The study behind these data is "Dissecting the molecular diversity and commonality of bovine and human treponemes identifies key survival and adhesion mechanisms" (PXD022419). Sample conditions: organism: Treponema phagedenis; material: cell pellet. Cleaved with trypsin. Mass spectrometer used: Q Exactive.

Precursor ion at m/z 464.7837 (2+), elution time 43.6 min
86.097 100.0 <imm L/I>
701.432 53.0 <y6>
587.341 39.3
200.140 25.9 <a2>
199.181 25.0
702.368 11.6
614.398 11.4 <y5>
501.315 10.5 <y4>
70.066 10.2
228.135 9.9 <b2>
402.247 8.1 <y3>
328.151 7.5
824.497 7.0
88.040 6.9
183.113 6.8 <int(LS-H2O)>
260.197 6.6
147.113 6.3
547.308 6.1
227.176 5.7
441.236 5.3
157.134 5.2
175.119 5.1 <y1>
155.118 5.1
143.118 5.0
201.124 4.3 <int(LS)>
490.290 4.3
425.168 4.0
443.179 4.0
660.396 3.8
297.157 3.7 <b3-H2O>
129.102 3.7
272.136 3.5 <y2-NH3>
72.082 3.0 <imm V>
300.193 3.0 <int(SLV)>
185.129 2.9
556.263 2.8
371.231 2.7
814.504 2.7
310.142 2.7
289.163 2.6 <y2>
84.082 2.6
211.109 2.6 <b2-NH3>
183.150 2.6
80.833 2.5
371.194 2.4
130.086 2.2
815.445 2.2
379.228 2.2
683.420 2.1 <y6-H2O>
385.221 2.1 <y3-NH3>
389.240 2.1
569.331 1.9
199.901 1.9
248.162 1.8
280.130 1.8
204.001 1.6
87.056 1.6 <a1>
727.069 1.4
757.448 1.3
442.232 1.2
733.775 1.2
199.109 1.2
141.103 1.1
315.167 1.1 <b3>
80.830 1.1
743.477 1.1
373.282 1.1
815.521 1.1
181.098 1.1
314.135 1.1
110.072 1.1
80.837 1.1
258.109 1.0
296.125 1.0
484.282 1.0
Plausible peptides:
- NLSLVINR (prob. 99%)
PTMs: none
Molecular formula: C40H73N13O12
Monoisotopic mass: 927.5502 Da
Share of listed intensity explained: 53%
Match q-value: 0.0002
Stretches of unproven order: N1-L2
Looks chimeric with: LLDPTELK, charge 2, m/z 464.77; its peaks: 147.113 (y1); 227.176 (b2); 260.197 (y2); 389.240 (y3); 490.290 (y4); 587.341 (y5); 702.368 (y6)